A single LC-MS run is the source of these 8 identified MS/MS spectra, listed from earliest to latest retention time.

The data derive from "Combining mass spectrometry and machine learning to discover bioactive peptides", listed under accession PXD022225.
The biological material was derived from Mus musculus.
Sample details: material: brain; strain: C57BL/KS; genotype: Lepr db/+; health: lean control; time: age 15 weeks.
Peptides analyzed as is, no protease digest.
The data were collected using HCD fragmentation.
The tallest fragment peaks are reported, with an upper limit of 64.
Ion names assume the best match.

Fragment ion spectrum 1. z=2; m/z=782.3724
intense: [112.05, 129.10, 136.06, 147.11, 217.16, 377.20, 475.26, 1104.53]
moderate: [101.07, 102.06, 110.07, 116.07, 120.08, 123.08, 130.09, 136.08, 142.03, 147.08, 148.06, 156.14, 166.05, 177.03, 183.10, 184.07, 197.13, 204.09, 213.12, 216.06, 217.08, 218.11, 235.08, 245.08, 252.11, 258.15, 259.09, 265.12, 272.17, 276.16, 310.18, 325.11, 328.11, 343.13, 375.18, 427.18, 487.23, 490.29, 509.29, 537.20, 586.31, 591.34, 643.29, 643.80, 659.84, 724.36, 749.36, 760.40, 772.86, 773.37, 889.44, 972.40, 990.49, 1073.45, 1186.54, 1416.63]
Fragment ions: {"y2": 272.17, "y8": 760.40, "y9": 889.44, "y10": 990.49, "y11": 1104.53, "b4-H2O": 343.13, "prec-H2O²⁺": 773.37, "imm E": 102.06}
Top candidate: GDSTVNTESATASAPR (confidence 90%)
Mass error: +8.3 ppm
Backbone bonds with an ion: 5 of 15
Organism: Mus musculus
Order taken from the database: G1-V5, S9-A14, P15-R16

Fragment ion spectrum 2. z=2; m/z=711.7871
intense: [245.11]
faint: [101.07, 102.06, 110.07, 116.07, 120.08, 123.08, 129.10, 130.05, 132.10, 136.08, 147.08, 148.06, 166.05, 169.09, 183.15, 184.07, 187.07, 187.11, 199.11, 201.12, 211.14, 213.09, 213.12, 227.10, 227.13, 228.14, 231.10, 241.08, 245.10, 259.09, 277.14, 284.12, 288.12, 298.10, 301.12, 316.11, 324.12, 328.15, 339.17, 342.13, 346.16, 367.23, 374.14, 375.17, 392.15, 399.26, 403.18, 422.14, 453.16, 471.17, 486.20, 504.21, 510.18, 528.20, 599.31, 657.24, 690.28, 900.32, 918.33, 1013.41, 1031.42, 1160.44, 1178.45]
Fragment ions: {"y1": 148.06, "y2": 245.11, "y3": 392.15, "b2": 259.09, "b9": 918.33, "b10": 1031.42, "b11": 1178.45, "y1-H2O": 130.05, "y2-H2O": 227.10, "y3-CH4SO": 328.15, "y3-H2O": 374.14, "b2-H2O": 241.08, "b3-H2O": 342.13, "b4-H2O": 471.17, "b5-H2O": 528.20, "b6-H2O": 657.24, "b9-H2O": 900.32, "b10-H2O": 1013.41, "b11-H2O": 1160.44, "a1": 102.06, "a2": 231.10, "internal EG": 187.07, "internal GGL": 228.14, "internal M[+15.9949]P": 245.10, "internal TEG": 288.12, "internal EGE-H2O": 298.10, "internal EGE": 316.11, "internal GGLM[+15.9949]": 375.17}
Top candidate: EETEGEEGGLM[+15.9949]PE (confidence 90%)
Mass error: +6.5 ppm
Backbone bonds with an ion: 5 of 12
Organism: Mus musculus
Order taken from the database: T3-G9

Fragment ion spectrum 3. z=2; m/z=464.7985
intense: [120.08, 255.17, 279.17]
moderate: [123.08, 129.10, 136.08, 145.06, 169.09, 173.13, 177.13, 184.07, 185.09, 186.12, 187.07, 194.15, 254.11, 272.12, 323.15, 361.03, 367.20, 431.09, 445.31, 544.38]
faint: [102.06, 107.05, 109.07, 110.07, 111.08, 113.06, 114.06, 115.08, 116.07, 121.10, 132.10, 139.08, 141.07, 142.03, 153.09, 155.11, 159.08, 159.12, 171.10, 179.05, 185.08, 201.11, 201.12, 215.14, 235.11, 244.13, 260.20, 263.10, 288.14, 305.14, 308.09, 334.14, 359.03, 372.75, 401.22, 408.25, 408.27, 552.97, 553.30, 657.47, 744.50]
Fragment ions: {"y1": 132.10, "y2": 260.20, "y4": 445.31, "y5": 544.38, "y6": 657.47, "y7": 744.50, "y7²⁺": 372.75, "y8²⁺": 408.27, "b1": 114.06, "b2": 185.09, "b3": 272.12, "b3-H2O": 254.11, "b4-H2O": 367.20, "a3": 244.13}
Top candidate: [+42.0106]-AASLVGKKI (confidence 99%)
Mass error: +7.7 ppm
Backbone bonds with an ion: 7 of 8
Organism: Mus musculus
Order taken from the database: G6-K7

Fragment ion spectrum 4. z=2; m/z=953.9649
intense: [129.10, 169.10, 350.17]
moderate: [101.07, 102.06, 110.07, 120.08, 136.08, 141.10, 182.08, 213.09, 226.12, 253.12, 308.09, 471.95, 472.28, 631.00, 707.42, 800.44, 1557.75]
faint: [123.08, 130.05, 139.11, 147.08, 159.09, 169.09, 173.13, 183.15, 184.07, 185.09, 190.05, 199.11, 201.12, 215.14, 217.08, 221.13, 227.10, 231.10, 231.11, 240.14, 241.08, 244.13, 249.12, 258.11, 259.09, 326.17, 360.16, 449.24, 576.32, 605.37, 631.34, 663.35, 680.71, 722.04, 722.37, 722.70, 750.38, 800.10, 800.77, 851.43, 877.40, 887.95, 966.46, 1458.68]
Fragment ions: {"y1": 182.08, "y2": 253.12, "y3": 350.17, "y4": 449.24, "b2": 249.12, "b13": 1458.68, "b14": 1557.75, "b2-H2O": 231.11, "b3-H2O": 360.16, "b8-H2O": 877.40, "a2": 221.13, "imm Q": 101.07, "imm E": 102.06, "imm F": 120.08, "imm Y": 136.08}
Top candidate: FTETLDTSSKGYQVPAY (confidence 90%)
Mass error: +8.2 ppm
Backbone bonds with an ion: 5 of 16
Organism: Mus musculus
Order taken from the database: F1-T2, E3-Q13

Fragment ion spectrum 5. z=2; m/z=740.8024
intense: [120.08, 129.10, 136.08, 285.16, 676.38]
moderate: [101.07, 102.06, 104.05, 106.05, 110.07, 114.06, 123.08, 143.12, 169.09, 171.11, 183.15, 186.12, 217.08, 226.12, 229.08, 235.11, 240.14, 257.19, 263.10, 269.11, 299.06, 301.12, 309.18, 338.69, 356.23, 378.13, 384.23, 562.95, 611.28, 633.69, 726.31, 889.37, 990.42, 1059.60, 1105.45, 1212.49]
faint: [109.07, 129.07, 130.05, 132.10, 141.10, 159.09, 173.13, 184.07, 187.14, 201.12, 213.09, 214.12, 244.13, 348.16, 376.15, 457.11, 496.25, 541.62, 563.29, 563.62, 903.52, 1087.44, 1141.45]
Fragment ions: {"y1": 106.05, "y2": 269.11, "y4": 496.25, "y5": 611.28, "y6": 726.31, "y7": 889.37, "y8": 990.42, "y9": 1105.45, "b1": 114.06, "b2": 229.08, "b3": 376.15, "b9": 1141.45, "b10": 1212.49, "y9-H2O": 1087.44, "a3": 348.16, "internal DFD": 378.13, "imm F": 120.08, "imm Y": 136.08}
Top candidate: [+42.0106]-ADFDTYDDRAYS (confidence 99%)
Mass error: +7.6 ppm
Backbone bonds with an ion: 11 of 11
Order taken from the database: none

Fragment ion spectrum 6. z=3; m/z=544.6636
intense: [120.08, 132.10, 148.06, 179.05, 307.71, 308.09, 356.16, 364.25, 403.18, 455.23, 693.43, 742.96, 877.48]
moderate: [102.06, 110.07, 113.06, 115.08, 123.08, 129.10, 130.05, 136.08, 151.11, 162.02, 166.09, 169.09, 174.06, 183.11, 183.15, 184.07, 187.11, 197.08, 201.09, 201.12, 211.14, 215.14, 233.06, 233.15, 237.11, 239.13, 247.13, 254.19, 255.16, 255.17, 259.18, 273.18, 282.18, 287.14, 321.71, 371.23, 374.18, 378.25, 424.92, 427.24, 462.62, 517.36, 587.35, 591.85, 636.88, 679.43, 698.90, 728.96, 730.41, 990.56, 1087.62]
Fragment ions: {"y1": 148.06, "y2": 247.13, "y6": 730.41, "y7": 877.48, "y8": 990.56, "y9": 1087.62, "b4²⁺": 273.18, "b5²⁺": 321.71, "b6²⁺": 378.25, "b9²⁺": 587.35, "b10²⁺": 636.88, "b11²⁺": 693.43, "b12²⁺": 742.96, "y1-H2O": 130.05, "y10-H2O²⁺": 591.85, "imm E": 102.06, "imm F": 120.08}
Top candidate: RKFLPLFDRVLVE (confidence 99%)
Mass error: +8.0 ppm
Backbone bonds with an ion: 8 of 12
Organism: Mus musculus
Order taken from the database: R1-L4, D8-R9

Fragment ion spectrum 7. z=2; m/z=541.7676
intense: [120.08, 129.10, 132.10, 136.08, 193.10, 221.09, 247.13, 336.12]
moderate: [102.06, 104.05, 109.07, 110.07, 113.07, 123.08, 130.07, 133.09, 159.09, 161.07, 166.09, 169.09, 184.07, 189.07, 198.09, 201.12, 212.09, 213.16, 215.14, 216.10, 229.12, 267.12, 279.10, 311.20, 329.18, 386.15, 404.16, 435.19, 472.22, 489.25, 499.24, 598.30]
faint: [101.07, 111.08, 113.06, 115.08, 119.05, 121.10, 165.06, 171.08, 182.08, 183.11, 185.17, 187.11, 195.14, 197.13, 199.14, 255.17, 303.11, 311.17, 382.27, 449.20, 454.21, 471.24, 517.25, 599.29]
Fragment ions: {"y1": 132.10, "y2": 247.13, "b2": 189.07, "b3": 303.11, "b4": 404.16, "b5": 517.25, "y2-H2O": 229.12, "y4-H2O": 449.20, "b4-H2O": 386.15, "b5-H2O": 499.24, "b6-H2O": 598.30, "b6-NH3": 599.29, "a2": 161.07, "a5": 489.25, "internal NTL-H2O": 311.17, "internal NTL": 329.18, "internal GYD": 336.12, "internal VGYD": 435.19, "imm M": 104.05, "imm Y": 136.08}
Top candidate: GMNTLVGYDL (confidence 99%)
Mass error: +8.5 ppm
Backbone bonds with an ion: 6 of 9
Organism: Mus musculus
Order taken from the database: G1-M2, V6-Y8

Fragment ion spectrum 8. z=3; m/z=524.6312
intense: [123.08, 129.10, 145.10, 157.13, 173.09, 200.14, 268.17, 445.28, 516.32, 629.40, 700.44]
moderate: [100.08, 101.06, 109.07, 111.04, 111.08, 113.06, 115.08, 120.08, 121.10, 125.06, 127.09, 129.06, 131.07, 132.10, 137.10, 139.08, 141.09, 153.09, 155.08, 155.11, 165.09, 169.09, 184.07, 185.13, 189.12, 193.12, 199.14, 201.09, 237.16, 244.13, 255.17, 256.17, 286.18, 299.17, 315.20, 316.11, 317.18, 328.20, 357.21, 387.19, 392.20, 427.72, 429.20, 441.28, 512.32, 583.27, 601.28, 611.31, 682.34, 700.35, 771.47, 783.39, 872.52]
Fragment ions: {"y1": 132.10, "y2": 189.12, "y3": 317.18, "y4": 445.28, "y5": 516.32, "y6": 629.40, "y6²⁺": 315.20, "y7": 700.44, "y8": 771.47, "y9": 872.52, "b2": 173.09, "b3": 286.18, "b4": 357.21, "b6": 601.28, "b7": 700.35, "y3-H2O": 299.17, "b2-H2O": 155.08, "b3-H2O": 268.17, "b6-H2O": 583.27, "b7-H2O": 682.34, "b8-H2O": 783.39, "a2": 145.10, "internal LA-CO": 157.13, "internal LA": 185.13, "internal AK": 200.14, "internal AE": 201.09, "internal TAA": 244.13, "internal AAL": 256.17, "internal AED": 316.11, "internal AKQ": 328.20, "internal DVTA": 387.19, "internal LAED": 429.20, "internal LAKQ": 441.28}
Top candidate: ATLAEDVTAALAKQGL (confidence 99%)
Mass error: +9.6 ppm
Backbone bonds with an ion: 13 of 15
Organism: Mus musculus
Order taken from the database: A1-T2, E5-D6